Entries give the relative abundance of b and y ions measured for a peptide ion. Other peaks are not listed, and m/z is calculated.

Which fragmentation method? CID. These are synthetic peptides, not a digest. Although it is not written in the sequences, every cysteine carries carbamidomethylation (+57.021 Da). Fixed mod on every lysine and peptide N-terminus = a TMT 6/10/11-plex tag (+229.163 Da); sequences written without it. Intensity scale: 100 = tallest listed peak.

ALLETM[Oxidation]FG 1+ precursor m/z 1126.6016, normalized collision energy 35
414.2914	23	b2
527.3754	39	b3
656.4180	100	b4
713.3174	11	y6
757.4657	81	b5
826.4015	6	y7
904.5011	78	b6
1051.5696	93	b7

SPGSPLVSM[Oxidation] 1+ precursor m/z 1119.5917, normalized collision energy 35
317.2022	2	b1
414.2550	1	b2
471.2765	4	b3
558.3085	30	b4
562.2905	11	y5
649.3225	2	y6
655.3613	3	b5
768.4453	38	b6
803.3968	94	y8
867.5137	100	b7
954.5458	54	b8

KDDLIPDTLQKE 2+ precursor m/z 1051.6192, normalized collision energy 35
505.3183	12	y2
587.4281	14	b1
628.3685	1	b7^2+
633.3769	9	y3
700.8953	4	y10^2+
702.4550	54	b2
735.4344	3	b9^2+
746.4610	7	y4
799.4637	6	b10^2+
817.4820	100	b3
847.5087	90	y5
930.5660	57	b4
962.5356	3	y6
978.0927	27	b11^2+
1043.6501	10	b5
1059.5884	48	y7
1172.6724	12	y8
1255.7299	63	b7
1285.7565	52	y9
1356.7775	3	b8
1400.7834	31	y10
1469.8616	4	b9
1515.8104	8	y11
1597.9202	6	b10

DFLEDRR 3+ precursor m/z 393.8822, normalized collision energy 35
166.1137	86	y2^2+
175.1190	21	y1
223.6271	100	y3^2+
288.1484	2	y4^2+
331.2201	8	y2
344.6905	4	y5^2+
345.1971	41	b1
418.2247	76	y6^2+
446.2470	4	y3
492.2656	29	b2
503.2638	11	b6^2+
575.2896	2	y4
605.3496	13	b3
734.3922	35	b4
849.4192	33	b5